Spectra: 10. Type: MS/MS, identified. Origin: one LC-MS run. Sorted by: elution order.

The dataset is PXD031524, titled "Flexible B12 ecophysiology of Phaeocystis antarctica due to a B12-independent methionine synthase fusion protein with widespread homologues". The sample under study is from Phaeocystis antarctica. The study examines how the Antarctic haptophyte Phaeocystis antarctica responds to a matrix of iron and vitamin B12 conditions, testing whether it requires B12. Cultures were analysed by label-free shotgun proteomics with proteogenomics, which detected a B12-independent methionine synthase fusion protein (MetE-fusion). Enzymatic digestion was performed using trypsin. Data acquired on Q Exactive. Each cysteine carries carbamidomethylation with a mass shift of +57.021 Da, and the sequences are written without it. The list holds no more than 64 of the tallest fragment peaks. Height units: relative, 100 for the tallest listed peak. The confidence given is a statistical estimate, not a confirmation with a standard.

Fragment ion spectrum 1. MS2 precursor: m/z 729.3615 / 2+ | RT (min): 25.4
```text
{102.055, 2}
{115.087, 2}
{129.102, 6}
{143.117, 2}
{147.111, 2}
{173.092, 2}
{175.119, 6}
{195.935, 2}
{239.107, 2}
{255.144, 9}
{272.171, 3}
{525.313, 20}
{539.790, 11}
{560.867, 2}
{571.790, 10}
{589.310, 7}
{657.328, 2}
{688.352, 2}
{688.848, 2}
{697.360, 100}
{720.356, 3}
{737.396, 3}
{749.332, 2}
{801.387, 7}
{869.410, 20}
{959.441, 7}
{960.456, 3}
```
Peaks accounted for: {"175.119": "y1", "272.171": "y2", "589.310": "y5", "801.387": "y7", "571.790": "y10^2+", "657.328": "b6", "869.410": "b8", "255.144": "y2-17", "525.313": "y5-64", "737.396": "y7-64", "539.790": "y10-64^2+", "697.360": "p-64^2+", "720.356": "p-18^2+"}
First choice: ISDANRPDIGM(+15.99)PR
How sure: probable
Explained intensity: 83%; Residues the ladder does not order: I1-D3, A4-R6, P7-D8, I9-M11

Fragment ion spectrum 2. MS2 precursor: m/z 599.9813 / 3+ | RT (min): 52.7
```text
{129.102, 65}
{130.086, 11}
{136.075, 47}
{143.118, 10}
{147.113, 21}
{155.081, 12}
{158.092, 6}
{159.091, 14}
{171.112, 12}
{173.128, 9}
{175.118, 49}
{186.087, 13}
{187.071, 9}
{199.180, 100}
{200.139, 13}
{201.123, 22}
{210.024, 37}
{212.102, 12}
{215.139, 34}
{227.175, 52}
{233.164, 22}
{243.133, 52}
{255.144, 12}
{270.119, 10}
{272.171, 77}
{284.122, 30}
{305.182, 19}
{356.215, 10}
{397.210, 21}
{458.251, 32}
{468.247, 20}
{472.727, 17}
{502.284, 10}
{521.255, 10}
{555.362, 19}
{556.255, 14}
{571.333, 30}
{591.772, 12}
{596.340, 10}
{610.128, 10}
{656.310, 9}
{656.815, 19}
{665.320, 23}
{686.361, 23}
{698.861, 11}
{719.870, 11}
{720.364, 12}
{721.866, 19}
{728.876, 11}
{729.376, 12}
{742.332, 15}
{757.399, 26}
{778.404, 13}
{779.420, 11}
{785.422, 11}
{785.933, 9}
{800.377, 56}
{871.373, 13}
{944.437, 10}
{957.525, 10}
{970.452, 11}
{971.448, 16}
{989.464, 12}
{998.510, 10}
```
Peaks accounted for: {"175.118": "y1", "944.437": "y7", "472.727": "y7^2+", "665.320": "y11^2+", "721.866": "y12^2+", "778.404": "y13^2+", "243.133": "b2", "356.215": "b3", "158.092": "y1-17", "656.310": "y11-18^2+", "656.815": "y11-17^2+", "215.139": "a2"}
First choice: LELLQTGVPEEERER
How sure: probable
Explained intensity: 19%; Species: Phaeocystis antarctica; Residues the ladder does not order: L1-E2, Q5-V8, P9-E14

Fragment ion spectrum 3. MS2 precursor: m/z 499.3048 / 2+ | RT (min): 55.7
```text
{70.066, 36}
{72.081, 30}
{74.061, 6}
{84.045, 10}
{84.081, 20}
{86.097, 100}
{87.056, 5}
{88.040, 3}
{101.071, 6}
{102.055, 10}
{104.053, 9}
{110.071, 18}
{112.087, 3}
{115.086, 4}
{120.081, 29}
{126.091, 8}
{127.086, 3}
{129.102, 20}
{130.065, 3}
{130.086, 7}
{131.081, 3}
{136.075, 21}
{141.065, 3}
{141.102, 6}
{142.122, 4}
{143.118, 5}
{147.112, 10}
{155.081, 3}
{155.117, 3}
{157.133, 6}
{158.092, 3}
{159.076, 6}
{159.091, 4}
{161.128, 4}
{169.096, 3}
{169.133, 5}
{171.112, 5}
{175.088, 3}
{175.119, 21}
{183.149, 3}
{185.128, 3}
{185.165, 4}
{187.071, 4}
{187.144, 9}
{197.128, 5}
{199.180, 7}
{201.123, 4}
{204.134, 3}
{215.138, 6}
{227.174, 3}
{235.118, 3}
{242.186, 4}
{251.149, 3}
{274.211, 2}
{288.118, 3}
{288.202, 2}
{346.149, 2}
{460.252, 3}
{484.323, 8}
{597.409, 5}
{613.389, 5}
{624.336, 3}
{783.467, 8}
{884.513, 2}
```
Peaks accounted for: {"175.119": "y1", "288.202": "y2", "484.323": "y4", "597.409": "y5", "783.467": "y7", "884.513": "y8", "215.138": "b2", "158.092": "y1-17", "197.128": "b2-18", "187.144": "a2", "131.081": "TG-28 internal", "141.065": "TG-18 internal", "159.076": "TG internal", "187.071": "GE internal", "288.118": "TGE internal", "70.066": "imm(P)", "72.081": "imm(V)", "74.061": "imm(T)", "84.045": "imm(E-18)", "86.097": "imm(L/I)", "102.055": "imm(E)", "112.087": "imm(R-17)"}
First choice: LTGELPVLR
How sure: confident
Explained intensity: 52%; Species: Phaeocystis antarctica; Residues the ladder does not order: G3-E4, P6-V7

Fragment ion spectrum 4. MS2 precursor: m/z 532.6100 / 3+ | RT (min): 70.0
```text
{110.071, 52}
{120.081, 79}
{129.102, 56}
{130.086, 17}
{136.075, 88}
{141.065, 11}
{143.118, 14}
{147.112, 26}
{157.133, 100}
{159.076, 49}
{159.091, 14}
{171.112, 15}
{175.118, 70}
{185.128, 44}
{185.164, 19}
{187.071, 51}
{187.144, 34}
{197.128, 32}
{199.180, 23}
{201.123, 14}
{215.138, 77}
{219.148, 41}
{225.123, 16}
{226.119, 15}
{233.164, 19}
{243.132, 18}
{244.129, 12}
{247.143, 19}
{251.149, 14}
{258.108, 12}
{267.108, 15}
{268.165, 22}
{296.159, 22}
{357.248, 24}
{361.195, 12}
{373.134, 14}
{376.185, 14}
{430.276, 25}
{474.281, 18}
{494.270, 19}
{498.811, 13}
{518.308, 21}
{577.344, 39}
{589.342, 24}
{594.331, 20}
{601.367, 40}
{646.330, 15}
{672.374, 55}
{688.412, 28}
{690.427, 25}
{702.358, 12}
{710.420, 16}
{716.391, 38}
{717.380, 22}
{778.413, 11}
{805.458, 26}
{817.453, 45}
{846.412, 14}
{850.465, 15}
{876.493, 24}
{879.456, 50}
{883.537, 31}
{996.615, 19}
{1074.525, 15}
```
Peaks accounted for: {"175.118": "y1", "361.195": "y2", "474.281": "y3", "646.330": "y5", "846.412": "y7", "1074.525": "y9", "185.128": "b2", "879.456": "b8", "702.358": "b13-18^2+", "157.133": "a2", "110.071": "imm(H)", "159.091": "imm(W)"}
First choice: ALLSHEVEAGDIWR
How sure: confident
Explained intensity: 22%; Species: Phaeocystis antarctica; Residues the ladder does not order: A1-L2, L3-H5, E6-V7, G10-D11
Looks chimeric with: DAADLFGVVR (2+, m/z 531.78): b2 187.071, b3 258.108, b4 373.134, y4 430.276, y5 577.344, y6 690.427, y7 805.458, y8 876.493

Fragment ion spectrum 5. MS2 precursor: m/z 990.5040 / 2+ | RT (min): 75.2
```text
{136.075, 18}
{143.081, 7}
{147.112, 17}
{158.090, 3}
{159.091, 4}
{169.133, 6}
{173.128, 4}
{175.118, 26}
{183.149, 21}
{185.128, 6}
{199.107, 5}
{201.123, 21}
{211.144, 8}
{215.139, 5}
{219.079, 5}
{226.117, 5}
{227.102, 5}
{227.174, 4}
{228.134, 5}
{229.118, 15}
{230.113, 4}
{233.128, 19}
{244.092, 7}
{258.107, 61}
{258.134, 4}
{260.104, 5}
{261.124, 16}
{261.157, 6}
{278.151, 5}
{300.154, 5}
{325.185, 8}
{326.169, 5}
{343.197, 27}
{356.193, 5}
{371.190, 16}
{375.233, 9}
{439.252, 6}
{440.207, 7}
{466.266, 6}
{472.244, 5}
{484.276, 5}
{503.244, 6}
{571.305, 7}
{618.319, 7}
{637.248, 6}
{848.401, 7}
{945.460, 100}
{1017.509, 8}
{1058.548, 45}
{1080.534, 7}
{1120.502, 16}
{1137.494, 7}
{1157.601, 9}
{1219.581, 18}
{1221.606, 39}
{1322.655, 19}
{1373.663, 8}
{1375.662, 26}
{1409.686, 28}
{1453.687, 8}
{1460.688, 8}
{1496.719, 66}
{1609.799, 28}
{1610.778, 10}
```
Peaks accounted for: {"175.118": "y1", "375.233": "y3", "618.319": "y5", "848.401": "y7", "945.460": "y8", "1058.548": "y9", "1221.606": "y10", "1322.655": "y11", "1409.686": "y12", "1496.719": "y13", "1609.799": "y14", "143.081": "b2", "258.107": "b3", "371.190": "b4", "484.276": "b5", "571.305": "b6", "158.090": "y1-17", "466.266": "b5-18", "230.113": "a3", "343.197": "a4", "173.128": "LS-28 internal", "183.149": "LP-28 internal", "199.107": "PT internal", "201.123": "LS internal", "211.144": "LP internal", "227.174": "IL internal", "229.118": "DI internal", "244.092": "QD internal", "300.154": "ADI internal", "136.075": "imm(Y)"}
First choice: AADILSSTYLPTEQDSLR
How sure: probable
Explained intensity: 68%; Species: Phaeocystis antarctica; Residues the ladder does not order: T12-E13, Q14-D15, S16-L17

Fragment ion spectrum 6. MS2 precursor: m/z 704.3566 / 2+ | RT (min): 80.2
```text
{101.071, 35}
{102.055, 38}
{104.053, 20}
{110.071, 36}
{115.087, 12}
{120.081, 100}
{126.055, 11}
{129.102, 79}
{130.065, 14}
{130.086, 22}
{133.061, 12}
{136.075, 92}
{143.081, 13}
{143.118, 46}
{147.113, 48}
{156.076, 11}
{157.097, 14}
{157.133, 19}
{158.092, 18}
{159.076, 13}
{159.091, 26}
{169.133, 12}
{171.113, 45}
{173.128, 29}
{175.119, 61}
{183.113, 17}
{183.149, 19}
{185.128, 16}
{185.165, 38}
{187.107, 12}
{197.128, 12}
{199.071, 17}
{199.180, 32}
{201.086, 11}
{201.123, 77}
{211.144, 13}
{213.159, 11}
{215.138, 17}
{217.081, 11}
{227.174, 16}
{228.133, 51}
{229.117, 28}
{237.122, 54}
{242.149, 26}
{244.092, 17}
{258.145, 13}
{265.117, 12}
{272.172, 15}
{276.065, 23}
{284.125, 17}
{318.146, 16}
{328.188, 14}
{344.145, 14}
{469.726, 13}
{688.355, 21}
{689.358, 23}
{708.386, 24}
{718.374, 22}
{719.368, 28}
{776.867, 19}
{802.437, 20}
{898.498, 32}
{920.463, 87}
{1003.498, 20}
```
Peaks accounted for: {"175.119": "y1", "708.386": "y5", "920.463": "y7", "171.113": "b2", "228.133": "b3", "158.092": "y1-17", "1003.498": "y8-64", "143.118": "a2", "318.146": "GLM(+15.99) internal", "104.053": "imm(M)", "120.081": "imm(F)"}
First choice: AVGLM(+15.99)PDFLICR
How sure: probable
Explained intensity: 28%; Species: Phaeocystis antarctica; Residues the ladder does not order: A1-V2, L4-M5, P6-D7, F8-C11

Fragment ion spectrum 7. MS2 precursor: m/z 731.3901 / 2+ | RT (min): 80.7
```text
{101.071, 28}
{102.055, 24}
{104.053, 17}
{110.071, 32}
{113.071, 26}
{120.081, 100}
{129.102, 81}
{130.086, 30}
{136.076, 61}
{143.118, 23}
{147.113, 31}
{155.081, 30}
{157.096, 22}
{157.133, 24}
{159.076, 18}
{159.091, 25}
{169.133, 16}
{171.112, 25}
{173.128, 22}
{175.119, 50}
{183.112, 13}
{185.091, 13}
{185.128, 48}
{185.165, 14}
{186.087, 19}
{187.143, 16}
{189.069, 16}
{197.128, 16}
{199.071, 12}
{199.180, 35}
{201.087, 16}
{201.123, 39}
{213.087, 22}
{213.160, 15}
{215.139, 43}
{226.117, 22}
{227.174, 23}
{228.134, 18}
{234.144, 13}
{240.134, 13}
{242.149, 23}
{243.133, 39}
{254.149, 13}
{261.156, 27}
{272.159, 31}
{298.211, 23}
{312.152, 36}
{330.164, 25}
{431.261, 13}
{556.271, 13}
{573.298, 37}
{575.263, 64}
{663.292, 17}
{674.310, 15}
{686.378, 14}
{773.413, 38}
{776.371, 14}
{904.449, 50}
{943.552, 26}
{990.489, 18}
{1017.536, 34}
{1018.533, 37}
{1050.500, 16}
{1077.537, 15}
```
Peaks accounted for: {"147.113": "y1", "234.144": "y2", "663.292": "y6", "776.371": "y7", "1077.537": "y10", "159.076": "b2", "272.159": "b3", "129.102": "y1-18", "130.086": "y1-17", "254.149": "b3-18", "102.055": "imm(E)"}
First choice: TGLLSTLIGENESK
How sure: probable
Explained intensity: 16%; Species: Phaeocystis antarctica; Residues the ladder does not order: T1-G2, S5-L7, G9-E12

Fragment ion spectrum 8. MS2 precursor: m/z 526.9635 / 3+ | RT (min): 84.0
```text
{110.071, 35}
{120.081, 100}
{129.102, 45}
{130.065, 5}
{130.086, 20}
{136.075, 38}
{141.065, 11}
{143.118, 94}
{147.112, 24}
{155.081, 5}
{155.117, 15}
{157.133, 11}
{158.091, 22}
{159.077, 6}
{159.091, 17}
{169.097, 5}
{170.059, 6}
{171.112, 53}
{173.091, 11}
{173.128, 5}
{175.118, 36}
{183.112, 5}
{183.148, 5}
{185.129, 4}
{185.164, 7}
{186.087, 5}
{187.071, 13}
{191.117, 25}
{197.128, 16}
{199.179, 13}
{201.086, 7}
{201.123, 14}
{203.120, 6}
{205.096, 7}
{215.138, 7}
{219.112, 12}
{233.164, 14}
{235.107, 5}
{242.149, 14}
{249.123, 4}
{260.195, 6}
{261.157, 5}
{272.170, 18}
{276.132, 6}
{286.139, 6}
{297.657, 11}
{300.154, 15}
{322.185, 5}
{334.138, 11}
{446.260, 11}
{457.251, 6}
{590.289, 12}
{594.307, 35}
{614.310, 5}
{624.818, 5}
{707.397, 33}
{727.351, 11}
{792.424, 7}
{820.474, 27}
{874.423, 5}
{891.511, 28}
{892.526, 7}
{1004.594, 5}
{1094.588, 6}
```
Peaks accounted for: {"175.118": "y1", "272.170": "y2", "457.251": "y4", "594.307": "y5", "297.657": "y5^2+", "707.397": "y6", "820.474": "y7", "891.511": "y8", "446.260": "y8^2+", "1004.594": "y9", "171.112": "b2", "242.149": "b3", "158.091": "y1-17", "143.118": "a2", "157.133": "IA-28 internal", "159.077": "GE-28 internal", "169.097": "AP internal", "185.129": "IA internal", "186.087": "NA internal", "187.071": "GE internal", "191.117": "AF-28 internal", "205.096": "FG internal", "219.112": "AF internal", "276.132": "AFG internal", "300.154": "GEL internal", "334.138": "FGE internal", "110.071": "imm(H)", "120.081": "imm(F)"}
First choice: GIAFGELALLHNAPR
How sure: confident
Explained intensity: 63%; Species: Phaeocystis antarctica; Residues the ladder does not order: G1-I2, F4-E6, N12-A13

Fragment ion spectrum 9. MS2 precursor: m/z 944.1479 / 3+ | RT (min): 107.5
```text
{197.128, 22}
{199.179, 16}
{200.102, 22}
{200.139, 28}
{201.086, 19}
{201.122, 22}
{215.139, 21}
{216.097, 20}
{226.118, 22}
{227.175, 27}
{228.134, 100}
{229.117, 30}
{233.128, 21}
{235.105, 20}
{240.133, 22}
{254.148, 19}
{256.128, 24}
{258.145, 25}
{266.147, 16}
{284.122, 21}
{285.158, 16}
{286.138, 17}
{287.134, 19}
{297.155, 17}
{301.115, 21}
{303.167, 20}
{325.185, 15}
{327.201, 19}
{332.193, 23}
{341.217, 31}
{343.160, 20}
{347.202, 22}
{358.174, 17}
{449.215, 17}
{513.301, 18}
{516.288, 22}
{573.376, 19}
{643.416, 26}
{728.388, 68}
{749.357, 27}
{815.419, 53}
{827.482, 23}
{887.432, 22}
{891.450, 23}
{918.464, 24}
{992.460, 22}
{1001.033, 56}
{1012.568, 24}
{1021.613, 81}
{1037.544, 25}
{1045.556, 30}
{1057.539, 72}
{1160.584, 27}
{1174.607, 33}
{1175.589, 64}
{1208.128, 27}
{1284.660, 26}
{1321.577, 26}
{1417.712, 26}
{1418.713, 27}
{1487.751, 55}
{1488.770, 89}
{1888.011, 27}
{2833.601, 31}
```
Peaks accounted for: {"332.193": "y3", "728.388": "y7", "815.419": "y8", "1057.539": "y10", "1284.660": "y12", "215.139": "b2", "516.288": "b5", "200.139": "y2-18", "201.122": "y2-17", "197.128": "b2-18", "254.148": "b3-18", "887.432": "b8-18"}
First choice: ITGMLLEM(+15.99)DNGELLNLLESPDALNAK
How sure: probable
Explained intensity: 21%; Species: Phaeocystis antarctica; Residues the ladder does not order: I1-T2, G3-L5, L6-L14, N15-L16, L17-E18, P20-L23, N24-K26

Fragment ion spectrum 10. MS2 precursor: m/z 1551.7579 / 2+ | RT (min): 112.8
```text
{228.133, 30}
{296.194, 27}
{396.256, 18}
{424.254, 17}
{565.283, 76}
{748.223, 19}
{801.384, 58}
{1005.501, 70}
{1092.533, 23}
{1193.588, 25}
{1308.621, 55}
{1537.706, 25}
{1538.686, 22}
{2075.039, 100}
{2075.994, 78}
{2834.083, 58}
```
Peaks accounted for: {"565.283": "y4", "1005.501": "y8", "1092.533": "y9", "1193.588": "y10", "1308.621": "y11", "1537.706": "y13", "2075.039": "y18", "228.133": "b2", "424.254": "b4", "396.256": "a4", "296.194": "PVV internal"}
First choice: LNPVVGFWDPLDIVNDDTSPETIGWFR
How sure: probable
Explained intensity: 66%; Species: Phaeocystis antarctica; Residues the ladder does not order: L1-N2, P3-V4, V5-D9, P10-V14, N15-D16, P20-I23, G24-R27